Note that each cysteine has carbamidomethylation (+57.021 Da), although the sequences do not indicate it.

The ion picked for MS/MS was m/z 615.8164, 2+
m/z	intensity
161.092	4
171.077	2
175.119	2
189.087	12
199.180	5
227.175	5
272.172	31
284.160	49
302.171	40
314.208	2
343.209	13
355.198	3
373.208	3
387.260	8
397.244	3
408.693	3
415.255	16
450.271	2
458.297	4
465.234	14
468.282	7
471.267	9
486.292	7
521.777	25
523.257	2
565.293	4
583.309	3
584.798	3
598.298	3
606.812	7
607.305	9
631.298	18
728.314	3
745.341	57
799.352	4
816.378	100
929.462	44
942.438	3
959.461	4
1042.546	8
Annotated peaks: 175.119 -> y_1 +R | 272.172 -> y_2 +P | 343.209 -> y_3 +A | 471.267 -> y_4 +Q | 631.298 -> y_5 +C | 745.341 -> y_6 +N | 816.378 -> y_7 +A | 408.693 -> y_7^2 | 929.462 -> y_8 +L | 465.234 -> y_8^2 | 1042.546 -> y_9 +L | 521.777 -> y_9^2 | 565.293 -> y_10^2 +S | 189.087 -> b_2 +TS | 302.171 -> b_3 +L | 415.255 -> b_4 +L | 486.292 -> b_5 +A | 959.461 -> b_9 | 728.314 -> y_6-NH3 | 799.352 -> y_7-NH3 | 171.077 -> b_2-H2O | 284.160 -> b_3-H2O | 397.244 -> b_4-H2O | 468.282 -> b_5-H2O | 583.309 -> b_6-NH3 | 942.438 -> b_9-NH3 | 161.092 -> a_2 | 387.260 -> a_4 | 458.297 -> a_5 | 606.812 -> p-H2O^2 | 607.305 -> p-NH3^2 | 199.180 -> int LL-CO | 227.175 -> int LL | 314.208 -> int SLL
Shortlist:
1. TSLLANCQAPR (firm, 99%)
Formula: C50H87N17O17S; Bonds covered: 10 of 10; Stretches of unproven order: none

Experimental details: How were the ions fragmented? By HCD. No biological sample was used; the peptides were synthesised.